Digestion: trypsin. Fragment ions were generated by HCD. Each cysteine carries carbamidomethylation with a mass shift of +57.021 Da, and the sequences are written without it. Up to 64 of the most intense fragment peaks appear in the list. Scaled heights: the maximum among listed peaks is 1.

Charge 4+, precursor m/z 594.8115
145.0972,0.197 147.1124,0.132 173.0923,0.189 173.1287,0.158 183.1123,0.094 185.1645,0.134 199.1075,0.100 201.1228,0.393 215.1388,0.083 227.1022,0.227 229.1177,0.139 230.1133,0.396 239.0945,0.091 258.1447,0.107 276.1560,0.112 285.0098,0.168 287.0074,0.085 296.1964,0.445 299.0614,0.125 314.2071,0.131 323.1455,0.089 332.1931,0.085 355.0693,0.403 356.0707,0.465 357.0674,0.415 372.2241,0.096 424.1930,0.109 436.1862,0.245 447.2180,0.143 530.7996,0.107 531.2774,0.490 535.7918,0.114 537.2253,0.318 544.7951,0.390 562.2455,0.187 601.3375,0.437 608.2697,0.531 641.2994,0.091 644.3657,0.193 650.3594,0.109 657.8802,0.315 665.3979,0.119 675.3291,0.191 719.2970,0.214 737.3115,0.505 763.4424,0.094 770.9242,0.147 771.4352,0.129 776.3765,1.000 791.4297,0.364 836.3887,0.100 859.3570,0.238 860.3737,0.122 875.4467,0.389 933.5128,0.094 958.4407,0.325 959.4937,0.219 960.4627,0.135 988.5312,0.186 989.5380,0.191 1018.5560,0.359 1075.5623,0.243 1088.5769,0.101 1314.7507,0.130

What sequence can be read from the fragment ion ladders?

Neutral precursor mass: 2375.217 Da, from m/z 594.8115 at charge 4+.

The y series is read from the C-terminus and starts from water plus a proton (19.018):
y1 147.1124: +128.0946 = K
y2 276.1560: +129.0436 = E
y3 436.1862: +160.0302 = C(+57.02)
y4 537.2253: +101.0391 = T
y5 608.2697: +71.0444 = A
y6 737.3115: +129.0418 = E
y7 836.3887: +99.0772 = V
Beyond the last y ion, up to the whole peptide (MH+): 1539.84 = a gap of unknown composition

b fragments, read from the N-terminus, starting with one proton (1.007):
b(n) 323.1455: +322.1382 = a gap of unknown composition
b(n) 424.1930: +101.0475 = T
b(n) 650.3594: +226.1664 = possibly L/I + L/I
b(n) 763.4424: +113.0830 = L/I
b(n) 1088.5769: +325.1345 = a gap of unknown composition
b(n) 1314.7507: +226.1738 = possibly L/I + L/I

Between the cleavages of b 1314.7507 and y 836.3887, by the precursor mass: 226.09 = a gap, perhaps E + P

Result: [322.1382 Da]T[226.1664 Da]L[325.1345 Da][226.1738 Da][226.09 Da]VEATCEK, incomplete where a mass is shown. Each L may be isoleucine.

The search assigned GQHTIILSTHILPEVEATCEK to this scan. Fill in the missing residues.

322.1382 Da is GQH, whose residues add up to 322.139.
226.1664 Da is II, whose residues add up to 226.168.
325.1345 Da is STH, whose residues add up to 325.139.
226.1738 Da is IL, whose residues add up to 226.168.
226.09 Da is PE, whose residues add up to 226.095.
Calculated mass 2375.215 Da; observed 2375.217 Da.

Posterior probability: 99%
Annotated peaks: 147.1124 y1 | 258.1447 y2-H2O | 276.1560 y2 | 323.1455 b3 | 424.1930 b4 | 436.1862 y3 | 535.7918 b10-H2O 2+ | 537.2253 y4 | 544.7951 b10 2+ | 601.3375 b11 2+ | 608.2697 y5 | 650.3594 b6 | 657.8802 b12 2+ | 719.2970 y6-H2O | 737.3115 y6 | 763.4424 b7 | 770.9242 b14 2+ | 836.3887 y7 | 933.5128 b9-H2O | 1088.5769 b10 | 1314.7507 b12
Probable second peptide in the scan: ISLVTLDDQGK (2+), giving 201.1228 b2 | 314.2071 b3 | 332.1931 y3 | 447.2180 y4 | 562.2455 y5 | 675.3291 y6 | 776.3765 y7 | 875.4467 y8 | 988.5312 y9 | 1075.5623 y10